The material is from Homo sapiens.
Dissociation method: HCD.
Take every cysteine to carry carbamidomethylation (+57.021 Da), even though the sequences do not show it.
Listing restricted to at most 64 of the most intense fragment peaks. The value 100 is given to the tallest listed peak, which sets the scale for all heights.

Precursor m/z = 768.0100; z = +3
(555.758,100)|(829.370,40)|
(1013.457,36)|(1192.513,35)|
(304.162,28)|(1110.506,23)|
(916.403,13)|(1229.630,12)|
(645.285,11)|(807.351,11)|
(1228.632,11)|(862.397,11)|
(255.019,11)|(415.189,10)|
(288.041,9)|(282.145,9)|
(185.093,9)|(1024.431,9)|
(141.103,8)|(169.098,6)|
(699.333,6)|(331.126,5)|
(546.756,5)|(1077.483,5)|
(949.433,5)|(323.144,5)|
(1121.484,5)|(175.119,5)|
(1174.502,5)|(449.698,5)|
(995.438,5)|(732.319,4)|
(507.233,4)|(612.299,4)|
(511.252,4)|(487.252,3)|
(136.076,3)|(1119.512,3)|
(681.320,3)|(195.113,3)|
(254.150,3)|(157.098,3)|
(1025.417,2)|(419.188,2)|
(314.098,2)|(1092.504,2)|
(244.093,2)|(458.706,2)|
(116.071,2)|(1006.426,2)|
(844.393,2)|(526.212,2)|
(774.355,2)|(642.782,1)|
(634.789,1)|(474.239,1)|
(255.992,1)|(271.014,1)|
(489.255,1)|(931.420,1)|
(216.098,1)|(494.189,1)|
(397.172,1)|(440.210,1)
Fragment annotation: 175.119: y_1 +R, 304.162: y_2 +E, 419.188: y_3 +D, 645.285: y_5 +PE, 323.144: y_5^2+, 732.319: y_6 +S, 829.370: y_7 +P, 415.189: y_7^2+, 916.403: y_8 +S, 458.706: y_8^2+, 1013.457: y_9 +P, 507.233: y_9^2+, 1110.506: y_10 +P, 555.758: y_10^2+, 169.098: b_2 +AP, 511.252: b_6, 612.299: b_7 +T, 699.333: b_8 +S, 862.397: b_9 +Y, 949.433: b_10 +S, 1077.483: b_11 +Q, 1192.513: b_12 +D, 449.698: y_8-18^2+, 995.438: y_9-18, 1092.504: y_10-18, 546.756: y_10-18^2+, 681.320: b_8-18, 844.393: b_9-18, 931.420: b_10-18, 1174.502: b_12-18, 141.103: a_2, 157.098: int PS-28, 185.093: int PS, 195.113: int PP, 216.098: int SQ, 244.093: int QD, 282.145: int PPS, 331.126: int SQD, 397.172: int DPPS, 494.189: int YSQD, 526.212: int PSPED, 136.076: Imm-Y
Proposed peptide: APPSGTTSYSQDPPSPSPEDER (near certain, 99%)
Mods: none
Chemical formula: C96H144N26O40
Precursor error: +2.1 ppm
Share of listed intensity explained: 82%
Cleavages seen: 16 of 21
Protein: Semaphorin-4F (SEMA4F, O95754)
Taxon: Homo sapiens
Neutral mass: 2301.008 Da